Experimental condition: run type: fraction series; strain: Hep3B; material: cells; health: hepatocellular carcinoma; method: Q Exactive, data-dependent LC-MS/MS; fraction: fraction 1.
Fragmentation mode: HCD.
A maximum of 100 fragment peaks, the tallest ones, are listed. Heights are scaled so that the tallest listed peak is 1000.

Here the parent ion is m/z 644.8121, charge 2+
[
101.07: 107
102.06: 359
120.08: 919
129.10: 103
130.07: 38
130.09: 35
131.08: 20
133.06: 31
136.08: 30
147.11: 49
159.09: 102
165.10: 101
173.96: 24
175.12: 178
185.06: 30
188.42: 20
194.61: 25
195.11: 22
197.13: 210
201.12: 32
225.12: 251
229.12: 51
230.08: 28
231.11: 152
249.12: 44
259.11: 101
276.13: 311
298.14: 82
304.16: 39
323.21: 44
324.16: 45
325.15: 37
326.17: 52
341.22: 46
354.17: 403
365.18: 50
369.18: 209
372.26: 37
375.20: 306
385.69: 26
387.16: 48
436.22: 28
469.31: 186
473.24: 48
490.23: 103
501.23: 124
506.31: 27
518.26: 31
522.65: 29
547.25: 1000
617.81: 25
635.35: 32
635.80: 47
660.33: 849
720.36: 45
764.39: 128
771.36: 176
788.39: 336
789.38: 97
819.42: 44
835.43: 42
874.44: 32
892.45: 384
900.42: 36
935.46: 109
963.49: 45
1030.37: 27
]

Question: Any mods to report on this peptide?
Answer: Yes. Modification entry: cyclisation to pyroglutamate on the N-terminus.

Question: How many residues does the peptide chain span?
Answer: A total of 11 residues.

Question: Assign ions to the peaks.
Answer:
175.12,y1
304.16,y2
375.20,y3
490.23,y4
547.25,y5
660.33,y6
788.39,y7
935.46,y8
225.12,b2
354.17,b3
501.23,b4
771.36,y7-NH3
385.69,y7-H2O++
197.13,a2
326.17,a3
473.24,a4
635.80,prec-H2O++
276.13,internal-FQ
518.26,internal-LEFQ
101.07,Q immonium
102.06,E immonium
120.08,F immonium

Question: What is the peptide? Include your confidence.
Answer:
1. [Gln->pyro-Glu]-QLEFQLGDAER [99%]

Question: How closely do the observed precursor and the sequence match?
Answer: Theoretical m/z 644.8120; mass error +0.1 ppm.

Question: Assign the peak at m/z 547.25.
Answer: The signal at m/z 547.25 is annotated y5: the last 5 residues (GDAER), charge 1+.

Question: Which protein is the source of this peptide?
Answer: Protein RRP5 homolog (PDCD11, Q14690), residues 1769 to 1779.

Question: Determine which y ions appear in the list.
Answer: y1, y2, y3, y4, y5, y6, y7 and y8.